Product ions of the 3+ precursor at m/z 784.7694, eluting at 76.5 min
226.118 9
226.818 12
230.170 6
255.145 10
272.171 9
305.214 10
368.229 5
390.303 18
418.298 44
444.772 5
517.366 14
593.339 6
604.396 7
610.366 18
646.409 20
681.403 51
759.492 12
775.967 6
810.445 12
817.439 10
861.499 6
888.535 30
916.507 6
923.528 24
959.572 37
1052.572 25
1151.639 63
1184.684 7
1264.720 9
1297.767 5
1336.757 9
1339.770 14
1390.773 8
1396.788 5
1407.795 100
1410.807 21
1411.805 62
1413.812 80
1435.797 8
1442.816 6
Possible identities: {"(+304.21)-SVITSSVTQTQVSLELAER": "60%"}
Marked peaks:
817.439 → y(7)
916.507 → y(8)
604.396 → b(3)
861.499 → b(6)-H2O
305.214 → cleaved tag
Probably co-isolated: (+304.21)-IVELEAPQLPR (2+), giving y(2) 272.171, b(2) 517.366, y(5) 610.366, b(3) 646.409, y(6) 681.403, b(4) 759.492, y(7) 810.445, b(5) 888.535, y(8) 923.528, b(6) 959.572, y(9) 1052.572, y(10) 1151.639, b(8) 1184.684, b(9) 1297.767

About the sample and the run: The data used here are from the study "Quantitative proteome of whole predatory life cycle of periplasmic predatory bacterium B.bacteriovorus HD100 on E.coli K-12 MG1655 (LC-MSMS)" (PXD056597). Species: Bdellovibrio bacteriovorus HD100. Conditions of this sample: strain: HD100 and K-12 MG1655; material: cell pellet; genotype: wild type; medium: Ca/HEPES buffer. Peptides were produced with trypsin as the protease. Measured on Orbitrap Fusion Lumos.